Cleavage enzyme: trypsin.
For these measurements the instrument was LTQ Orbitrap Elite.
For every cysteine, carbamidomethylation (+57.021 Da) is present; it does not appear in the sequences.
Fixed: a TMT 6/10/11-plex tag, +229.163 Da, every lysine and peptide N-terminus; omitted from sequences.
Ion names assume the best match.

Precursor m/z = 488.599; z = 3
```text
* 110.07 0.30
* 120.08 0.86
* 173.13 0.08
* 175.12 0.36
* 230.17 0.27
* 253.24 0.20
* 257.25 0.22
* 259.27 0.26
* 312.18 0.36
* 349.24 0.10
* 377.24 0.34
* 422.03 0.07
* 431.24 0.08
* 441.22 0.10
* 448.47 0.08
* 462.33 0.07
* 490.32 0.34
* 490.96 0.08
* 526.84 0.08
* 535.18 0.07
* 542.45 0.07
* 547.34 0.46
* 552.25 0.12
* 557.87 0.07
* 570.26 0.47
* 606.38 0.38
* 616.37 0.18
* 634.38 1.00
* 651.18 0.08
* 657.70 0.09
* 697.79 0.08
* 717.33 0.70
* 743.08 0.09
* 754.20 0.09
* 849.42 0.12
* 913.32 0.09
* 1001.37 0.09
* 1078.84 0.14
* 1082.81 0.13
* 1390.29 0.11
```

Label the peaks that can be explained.
110.07 is imm H; 120.08 is imm F; 175.12 is y1; 230.17 is tag ion; 312.18 is y2; 349.24 is a1; 377.24 is b1; 441.22 is y3; 462.33 is a2; 490.32 is b2; 547.34 is b3; 552.25 is y4-H2O; 570.26 is y4; 606.38 is a4; 616.37 is b4-H2O; 634.38 is b4; 717.33 is y5

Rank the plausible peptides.
1. FIGSIFEEHR	0.99

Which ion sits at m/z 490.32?
Assignment for m/z 490.32: b2, i.e. the first 2 residues (FI), charge 1+.